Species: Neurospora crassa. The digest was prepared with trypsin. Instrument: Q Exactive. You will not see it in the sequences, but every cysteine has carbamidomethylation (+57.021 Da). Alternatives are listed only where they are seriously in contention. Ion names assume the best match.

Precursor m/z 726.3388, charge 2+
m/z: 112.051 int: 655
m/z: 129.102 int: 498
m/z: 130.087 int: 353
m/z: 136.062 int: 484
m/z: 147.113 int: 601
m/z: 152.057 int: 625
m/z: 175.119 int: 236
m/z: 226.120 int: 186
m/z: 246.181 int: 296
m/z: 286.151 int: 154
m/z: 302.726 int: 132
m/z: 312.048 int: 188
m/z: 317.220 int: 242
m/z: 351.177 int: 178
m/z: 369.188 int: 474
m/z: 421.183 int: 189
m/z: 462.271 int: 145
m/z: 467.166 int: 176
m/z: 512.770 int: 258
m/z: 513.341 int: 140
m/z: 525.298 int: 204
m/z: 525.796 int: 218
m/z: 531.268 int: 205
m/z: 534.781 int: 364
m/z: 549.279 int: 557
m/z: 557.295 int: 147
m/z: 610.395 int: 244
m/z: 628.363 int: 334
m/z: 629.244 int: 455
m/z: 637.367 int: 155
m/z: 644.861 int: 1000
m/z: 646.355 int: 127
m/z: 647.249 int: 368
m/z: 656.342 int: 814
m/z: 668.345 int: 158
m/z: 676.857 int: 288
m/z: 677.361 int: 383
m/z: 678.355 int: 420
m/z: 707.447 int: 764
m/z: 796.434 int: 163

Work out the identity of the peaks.
| m/z | ion |
|---|---|
| 129.102 | y1-18 |
| 130.087 | y1-17 |
| 147.113 | y1 |
| 246.181 | y2 |
| 286.151 | b2 |
| 317.220 | y3 |
| 369.188 | b3-98 |
| 421.183 | b7-98^2 |
| 462.271 | PPPVA internal |
| 467.166 | b3 |
| 513.341 | y5 |
| 534.781 | y10-98^2 |
| 610.395 | y6 |
| 647.249 | b5-98 |
| 707.447 | y7 |

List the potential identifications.
ERT[+79.9663]PT[+79.9663]PPPVAVK
How sure: 99%
Could also be: none

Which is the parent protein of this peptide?
Pre-mRNA-splicing factor cwc22 (msp-1, Q7RX84), residues 156 to 167.

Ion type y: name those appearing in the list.
y1, y2, y3, y5, y6 and y7.

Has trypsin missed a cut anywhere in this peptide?
Uncut after R2; total 1.